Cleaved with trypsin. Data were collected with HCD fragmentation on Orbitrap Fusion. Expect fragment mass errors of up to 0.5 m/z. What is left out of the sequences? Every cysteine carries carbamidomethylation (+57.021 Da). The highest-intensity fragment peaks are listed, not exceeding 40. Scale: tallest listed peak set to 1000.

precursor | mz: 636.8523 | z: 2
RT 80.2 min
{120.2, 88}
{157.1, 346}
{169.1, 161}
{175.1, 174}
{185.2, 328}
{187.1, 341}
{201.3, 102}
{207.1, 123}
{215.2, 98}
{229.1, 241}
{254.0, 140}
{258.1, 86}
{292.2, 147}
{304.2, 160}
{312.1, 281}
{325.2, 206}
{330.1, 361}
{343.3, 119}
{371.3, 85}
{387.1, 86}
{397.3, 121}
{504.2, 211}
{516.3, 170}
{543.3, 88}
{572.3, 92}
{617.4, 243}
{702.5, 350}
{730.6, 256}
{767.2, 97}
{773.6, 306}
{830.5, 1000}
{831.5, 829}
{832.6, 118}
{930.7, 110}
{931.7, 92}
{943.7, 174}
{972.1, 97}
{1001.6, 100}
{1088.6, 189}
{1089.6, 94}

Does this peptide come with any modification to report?
Negative.

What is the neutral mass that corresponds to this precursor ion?
The calculation (m/z − 1.00728) × 2 returns 1271.690 Da.

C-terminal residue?
It is arginine (R).

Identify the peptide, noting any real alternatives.
* LDTLGAWVLER (0.99)

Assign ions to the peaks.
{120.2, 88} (?)
{157.1, 346} (y1-H2O)
{169.1, 161} (?)
{175.1, 174} (y1)
{185.2, 328} (?)
{187.1, 341} (?)
{201.3, 102} (a2)
{207.1, 123} (?)
{215.2, 98} (?)
{229.1, 241} (b2)
{254.0, 140} (?)
{258.1, 86} (?)
{292.2, 147} (?)
{304.2, 160} (y2)
{312.1, 281} (b3-H2O)
{325.2, 206} (?)
{330.1, 361} (b3)
{343.3, 119} (?)
{371.3, 85} (?)
{387.1, 86} (?)
{397.3, 121} (?)
{504.2, 211} (?)
{516.3, 170} (y4)
{543.3, 88} (a6)
{572.3, 92} (?)
{617.4, 243} (?)
{702.5, 350} (y5)
{730.6, 256} (?)
{767.2, 97} (?)
{773.6, 306} (y6)
{830.5, 1000} (y7)
{831.5, 829} (?)
{832.6, 118} (?)
{930.7, 110} (?)
{931.7, 92} (?)
{943.7, 174} (y8)
{972.1, 97} (?)
{1001.6, 100} (?)
{1088.6, 189} (?)
{1089.6, 94} (?)

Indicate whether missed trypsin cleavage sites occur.
No site was missed.

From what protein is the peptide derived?
ABC transporter permease (BK022_10795, A0A1S1P7L9), residues 64 to 74 (shared; other genes: 2).

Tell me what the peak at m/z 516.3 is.
m/z 516.3 = y4; the last 4 residues (VLER), charge 1+.

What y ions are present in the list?
y1, y2, y4, y5, y6, y7 and y8.